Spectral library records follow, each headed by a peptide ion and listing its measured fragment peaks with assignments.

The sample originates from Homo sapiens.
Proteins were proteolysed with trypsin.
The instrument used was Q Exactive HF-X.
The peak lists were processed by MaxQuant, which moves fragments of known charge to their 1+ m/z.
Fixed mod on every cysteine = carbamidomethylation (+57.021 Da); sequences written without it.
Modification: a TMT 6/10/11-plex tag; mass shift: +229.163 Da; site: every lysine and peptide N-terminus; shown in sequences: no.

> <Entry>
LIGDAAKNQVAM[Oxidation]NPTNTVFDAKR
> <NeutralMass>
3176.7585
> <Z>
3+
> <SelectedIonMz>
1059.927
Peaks
[175.119, 12] <y1>,[230.171, 36] <tag ion>,[315.260, 11] <a1>,[343.255, 25] <b1>,[456.339, 11] <b2>,[603.415, 46] <y3>,[628.389, 24] <b4>,[699.426, 4] <b5>,[718.443, 4] <y4>,[865.512, 6] <y5>
[964.581, 4] <y6>,[1127.722, 8] <b7>,[1179.672, 7] <y8>,[1241.764, 10] <b8>,[1341.829, 9] <a9>,[1369.823, 30] <b9>,[1377.771, 33] <y10>,[1440.898, 16] <a10>,[1468.893, 24] <b10>,[1491.814, 9] <y11>
[1539.929, 29] <b11>,[1574.852, 7] <y12-CH4SO>,[1622.967, 8] <b12-CH4SO>,[1645.889, 9] <y13-CH4SO>,[1683.000, 5],[1737.010, 20] <b13-CH4SO>,[1801.010, 6] <b13>,[2486.393, 13] <y19-CH4SO>,[2658.441, 6] <y21-CH4SO>,[2771.526, 7] <y22-CH4SO>
[2939.628, 12],[2957.653, 34],[3021.645, 6],[3042.739, 5],[3069.757, 5],[3079.730, 5],[3096.755, 27],[3113.777, 100],[3160.752, 11],[3177.774, 27] <precursor>
Confidence: very strong

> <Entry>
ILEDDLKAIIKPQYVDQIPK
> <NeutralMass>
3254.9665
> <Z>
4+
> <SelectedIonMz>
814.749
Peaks
[110.072, 10],[120.081, 58],[136.076, 20] <imm. Y>,[159.092, 10],[173.150, 7],[183.150, 7] <internal-IP-CO>,[211.145, 7] <internal-IP>,[226.119, 7] <internal-PQ>,[230.171, 90] <tag ion>,[235.145, 16] <internal-YV-CO>
[237.124, 11],[263.140, 16] <internal-YV>,[315.261, 11] <a1>,[318.211, 10],[343.255, 17] <b1>,[376.277, 18] <y1>,[473.330, 100] <y2>,[585.382, 7] <b3>,[700.411, 13] <b4>,[714.474, 9] <y4>
[829.501, 8] <y5>,[1285.782, 12] <b7>,[1316.747, 9] <y9>,[1356.818, 11] <b8>,[1469.905, 14] <b9>,[1582.988, 10] <b10>,[1784.124, 15],[1940.250, 21] <b11>,[2165.362, 12] <b13>,[2300.428, 12] <a14>
[2328.425, 11] <b14>,[2386.397, 8],[2441.558, 13] <y15>,[2542.521, 34] <b16>,[2642.585, 7] <a17>,[2670.580, 21] <b17>,[3097.858, 9],[3100.867, 24],[3237.972, 8],[3255.987, 67] <precursor>
Confidence: very strong

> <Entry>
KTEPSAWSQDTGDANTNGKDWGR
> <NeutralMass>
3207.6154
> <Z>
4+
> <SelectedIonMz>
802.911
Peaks
[159.092, 36] <imm. W>,[175.119, 15] <y1>,[230.171, 30] <tag ion>,[418.221, 82] <y3>,[559.435, 7] <a1>,[587.429, 12] <b1>,[688.477, 11] <b2>,[789.525, 41] <a3>,[817.520, 78] <b3>,[914.573, 10] <b4>
[947.528, 7] <y6>,[973.610, 22] <a5>,[983.595, 7] <b5-H2O>,[1001.606, 51] <b5>,[1044.648, 42] <a6>,[1061.570, 8] <y7>,[1072.643, 77] <b6>,[1162.619, 9] <y8>,[1230.728, 31] <a7>,[1258.722, 34] <b7>
[1276.663, 7] <y9>,[1327.744, 9] <b8-H2O>,[1345.756, 19] <b8>,[1347.699, 63] <y10>,[1473.815, 7] <b9>,[1519.749, 14] <y12>,[1588.841, 25] <b10>,[1620.797, 40] <y13>,[1735.825, 22] <y14>,[1846.859, 10] <y15-NH3>
[1862.941, 7],[1950.915, 33] <y16>,[2136.996, 11] <y17>,[2392.118, 12] <y20>,[2791.416, 12] <b20>,[3033.484, 7],[3036.493, 8],[3052.510, 43],[3190.614, 24],[3208.626, 100] <precursor>
Confidence: very strong